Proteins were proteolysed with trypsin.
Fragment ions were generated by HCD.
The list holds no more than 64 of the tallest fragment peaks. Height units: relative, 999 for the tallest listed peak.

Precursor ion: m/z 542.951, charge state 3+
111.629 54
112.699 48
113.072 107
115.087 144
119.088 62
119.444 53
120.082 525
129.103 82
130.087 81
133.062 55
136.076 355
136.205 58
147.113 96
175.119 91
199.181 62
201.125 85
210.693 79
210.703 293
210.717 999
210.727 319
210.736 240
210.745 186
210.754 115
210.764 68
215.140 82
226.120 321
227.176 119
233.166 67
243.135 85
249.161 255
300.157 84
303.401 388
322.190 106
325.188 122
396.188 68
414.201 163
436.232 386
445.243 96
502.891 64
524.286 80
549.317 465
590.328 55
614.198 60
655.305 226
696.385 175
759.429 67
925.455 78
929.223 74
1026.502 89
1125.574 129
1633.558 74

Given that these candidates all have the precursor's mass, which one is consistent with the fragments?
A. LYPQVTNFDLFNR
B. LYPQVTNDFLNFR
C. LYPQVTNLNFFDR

Pick B, LYPQVTNDFLNFR. Matched b and y ions by option: 6 for A, 8 for B and 4 for C.

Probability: 0.99
Assignments: 120.082 [imm. F], 136.076 [imm. Y], 175.119 [y1], 249.161 [a2], 322.190 [y2], 325.188 [int PQV], 436.232 [y3], 549.317 [y4], 655.305 [int PQVTND], 696.385 [y5], 925.455 [y7], 1026.502 [y8], 1125.574 [y9]